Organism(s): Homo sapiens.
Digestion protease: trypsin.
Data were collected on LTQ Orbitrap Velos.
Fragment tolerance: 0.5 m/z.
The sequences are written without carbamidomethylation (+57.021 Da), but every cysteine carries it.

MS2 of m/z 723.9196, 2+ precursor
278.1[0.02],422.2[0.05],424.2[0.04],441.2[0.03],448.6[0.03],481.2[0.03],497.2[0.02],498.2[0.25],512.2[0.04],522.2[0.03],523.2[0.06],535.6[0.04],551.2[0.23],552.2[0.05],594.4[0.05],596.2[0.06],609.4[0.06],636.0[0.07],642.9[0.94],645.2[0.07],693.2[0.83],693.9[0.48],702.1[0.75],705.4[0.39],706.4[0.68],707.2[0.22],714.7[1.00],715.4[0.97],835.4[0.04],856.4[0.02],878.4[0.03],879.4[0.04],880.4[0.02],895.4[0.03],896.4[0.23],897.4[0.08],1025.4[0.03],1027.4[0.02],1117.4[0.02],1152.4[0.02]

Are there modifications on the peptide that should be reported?
Yes, namely a heavy SILAC label on R4, a heavy SILAC label on R9 and a heavy SILAC label on R12.

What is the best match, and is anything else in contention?
SATR(+6)EPPYR(+6)VPR(+6)
Estimated confidence: very strong

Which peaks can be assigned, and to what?
m/z 278.1: y2
m/z 422.2: b4
m/z 522.2: y4-NH3
m/z 523.2: a5
m/z 551.2: b5
m/z 552.2: b5 13C
m/z 594.4: y9 2+
m/z 702.1: y5
m/z 714.7: precursor-H2O 2+
m/z 878.4: y7-H2O
m/z 879.4: y7-NH3
m/z 896.4: y7
m/z 897.4: y7 13C
m/z 1025.4: y8
m/z 1152.4: b10-NH3

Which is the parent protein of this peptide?
Matrin-3 (MATR3, P43243), residues 164 to 175.

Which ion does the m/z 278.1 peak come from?
m/z 278.1 is due to y2, that is, the last 2 residues (PR), charge 1+.